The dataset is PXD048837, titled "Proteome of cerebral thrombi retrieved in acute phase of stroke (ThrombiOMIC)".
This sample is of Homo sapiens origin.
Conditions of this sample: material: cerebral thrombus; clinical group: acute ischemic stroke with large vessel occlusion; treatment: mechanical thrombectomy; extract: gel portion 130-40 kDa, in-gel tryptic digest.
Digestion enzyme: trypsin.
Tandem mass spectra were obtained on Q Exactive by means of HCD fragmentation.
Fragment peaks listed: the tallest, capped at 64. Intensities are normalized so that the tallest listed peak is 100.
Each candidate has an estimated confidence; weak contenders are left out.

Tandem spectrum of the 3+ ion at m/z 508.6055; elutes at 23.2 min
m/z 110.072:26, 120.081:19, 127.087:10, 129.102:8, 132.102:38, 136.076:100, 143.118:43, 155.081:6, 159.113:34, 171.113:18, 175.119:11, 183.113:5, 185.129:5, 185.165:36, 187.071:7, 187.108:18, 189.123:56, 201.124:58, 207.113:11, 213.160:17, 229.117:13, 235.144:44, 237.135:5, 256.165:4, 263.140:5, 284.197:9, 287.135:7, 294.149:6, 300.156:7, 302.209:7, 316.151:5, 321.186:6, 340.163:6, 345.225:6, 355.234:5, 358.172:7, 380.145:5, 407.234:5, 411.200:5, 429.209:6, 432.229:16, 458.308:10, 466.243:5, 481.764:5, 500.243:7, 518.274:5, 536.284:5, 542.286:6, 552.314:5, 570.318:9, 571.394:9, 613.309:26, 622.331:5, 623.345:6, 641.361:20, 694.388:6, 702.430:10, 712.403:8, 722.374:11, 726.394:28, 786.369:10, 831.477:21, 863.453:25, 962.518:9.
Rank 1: YVEGIVHLFYQR
Est. probability: 0.99
Elemental formula: C73H106N18O18; Mass error: +0.9 ppm; Matched intensity: 34%; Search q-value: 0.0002; Protein's organism: Homo sapiens; Order not fixed by the main ion series: Y1-V2, E3-I5, Y10-Q11
Annotated peaks:
m/z 110.072: immonium H
m/z 120.081: immonium F
m/z 136.076: immonium Y
m/z 175.119: y1
m/z 235.144: a2
m/z 263.140: b2
m/z 300.156: internal EGI
m/z 432.229: y6++
m/z 466.243: y3
m/z 481.764: y7++
m/z 613.309: y4
m/z 622.331: y10-H2O++
m/z 726.394: y5
m/z 863.453: y6
m/z 962.518: y7
Probable second peptide in the scan: LVAASQAALGL, 2+, precursor 507.30. Ions: y1 132.102, y2 189.123, b2 213.160, b3 284.197, y3 302.209, b4 355.234, b7 641.361, b8 712.403